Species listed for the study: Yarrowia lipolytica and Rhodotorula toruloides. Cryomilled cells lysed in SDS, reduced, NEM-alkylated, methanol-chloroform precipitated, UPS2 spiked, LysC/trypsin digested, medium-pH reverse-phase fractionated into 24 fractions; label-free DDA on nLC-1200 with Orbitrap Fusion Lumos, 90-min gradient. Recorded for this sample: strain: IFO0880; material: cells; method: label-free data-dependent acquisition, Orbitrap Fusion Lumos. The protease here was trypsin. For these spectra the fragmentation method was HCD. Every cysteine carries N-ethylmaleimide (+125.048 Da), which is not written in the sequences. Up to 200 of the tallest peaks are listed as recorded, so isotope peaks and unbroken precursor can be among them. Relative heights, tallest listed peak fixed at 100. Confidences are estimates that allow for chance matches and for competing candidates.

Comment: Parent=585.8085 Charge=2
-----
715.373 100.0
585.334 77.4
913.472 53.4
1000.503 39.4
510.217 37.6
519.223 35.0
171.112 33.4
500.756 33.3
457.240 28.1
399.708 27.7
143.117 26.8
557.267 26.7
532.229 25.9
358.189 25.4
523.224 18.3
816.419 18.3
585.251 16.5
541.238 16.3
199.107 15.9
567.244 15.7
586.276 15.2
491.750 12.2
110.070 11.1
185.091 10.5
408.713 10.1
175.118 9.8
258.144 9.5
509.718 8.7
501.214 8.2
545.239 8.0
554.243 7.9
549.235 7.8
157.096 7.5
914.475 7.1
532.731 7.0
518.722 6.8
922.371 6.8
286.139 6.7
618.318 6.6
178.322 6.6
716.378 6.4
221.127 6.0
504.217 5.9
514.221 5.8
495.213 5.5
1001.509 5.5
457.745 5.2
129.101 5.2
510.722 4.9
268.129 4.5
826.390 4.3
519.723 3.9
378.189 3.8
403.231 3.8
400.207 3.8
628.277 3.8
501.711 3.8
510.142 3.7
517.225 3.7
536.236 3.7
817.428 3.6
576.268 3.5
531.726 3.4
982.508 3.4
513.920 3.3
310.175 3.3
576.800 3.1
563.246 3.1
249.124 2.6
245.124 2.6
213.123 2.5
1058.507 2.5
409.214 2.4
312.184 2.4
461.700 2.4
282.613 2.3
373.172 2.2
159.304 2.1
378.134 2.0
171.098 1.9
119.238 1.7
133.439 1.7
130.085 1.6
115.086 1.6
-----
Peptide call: AVSPTPSQVER
How sure: 99%
Other possibilities: none
Modifications: none | Precursor mass error: -1.4 ppm | Precursor neutral mass: 1169.602 Da
Peak annotations: y6 = 715.37 | y8 = 913.47 | y9 = 1000.50 | b2 = 171.11 | y9++ = 500.76 | y8++ = 457.24 | y7-H2O++ = 399.71 | a2 = 143.12 | y6++ = 358.19 | y7 = 816.42 | int. PT = 199.11 | y9-H2O++ = 491.75 | int. SP = 185.09 | y7++ = 408.71 | y1 = 175.12 | b3 = 258.14 | int. SP-CO = 157.10 | y8 iso1 = 914.48 | int. SPT = 286.14 | y5 = 618.32 | y6 iso1 = 716.38 | y9 iso1 = 1001.51 | y8++ iso1 = 457.75 | int. SPT-H2O = 268.13 | y3 = 403.23 | y7-H2O++ iso1 = 400.21 | y7 iso1 = 817.43 | precursor-H2O++ = 576.80 | y7++ iso1 = 409.21